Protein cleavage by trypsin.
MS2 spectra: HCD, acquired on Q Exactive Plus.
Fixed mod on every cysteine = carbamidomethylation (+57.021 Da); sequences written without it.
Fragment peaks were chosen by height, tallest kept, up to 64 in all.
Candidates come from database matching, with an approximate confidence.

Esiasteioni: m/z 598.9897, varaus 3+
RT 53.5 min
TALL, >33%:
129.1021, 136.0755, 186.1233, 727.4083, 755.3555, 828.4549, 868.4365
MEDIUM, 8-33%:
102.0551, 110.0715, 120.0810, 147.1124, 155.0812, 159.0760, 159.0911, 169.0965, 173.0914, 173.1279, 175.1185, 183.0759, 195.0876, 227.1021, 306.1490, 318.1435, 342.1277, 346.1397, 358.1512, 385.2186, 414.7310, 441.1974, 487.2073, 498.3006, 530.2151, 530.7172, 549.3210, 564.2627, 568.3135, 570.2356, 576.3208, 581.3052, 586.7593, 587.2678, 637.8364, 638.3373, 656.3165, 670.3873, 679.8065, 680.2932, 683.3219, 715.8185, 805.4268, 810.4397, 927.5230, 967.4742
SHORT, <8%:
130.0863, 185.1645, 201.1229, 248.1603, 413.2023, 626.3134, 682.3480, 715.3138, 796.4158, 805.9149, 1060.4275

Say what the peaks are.
102.0551 immonium E | 110.0715 immonium H | 129.1021 y1-H2O+ | 130.0863 y1-NH3+ | 147.1124 y1+ | 155.0812 int AT-H2O | 159.0760 int TG | 169.0965 b2-NH3+ | 173.0914 int AT | 173.1279 int VT-CO | 186.1233 b2+ | 201.1229 int VT | 227.1021 int PE | 248.1603 y2+ | 342.1277 int PED | 385.2186 y3+ | 414.7310 y8++ | 441.1974 int PEDV | 498.3006 y4+ | 570.2356 int PEDVE | 576.3208 y11-H2O++ | 626.3134 b6+ | 670.3873 y6+ | 683.3219 int PEDVEL | 727.4083 y7+ | 755.3555 b7+ | 796.4158 y15-H2O++ | 805.4268 y15++ | 810.4397 y8-H2O+ | 828.4549 y8+ | 868.4365 b8+ | 927.5230 y9+

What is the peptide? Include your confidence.
GKPEDVELVTGATIHTK - 0.99

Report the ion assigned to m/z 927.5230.
That peak, m/z 927.5230, is y9+: the last 9 residues (VTGATIHTK), charge 1+.

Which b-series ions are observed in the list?
b2, b6, b7 and b8.

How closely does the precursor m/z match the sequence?
Error in ppm: -2.8 (calculated m/z 598.9914).

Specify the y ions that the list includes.
y1, y2, y3, y4, y6, y7, y8, y9 and y15.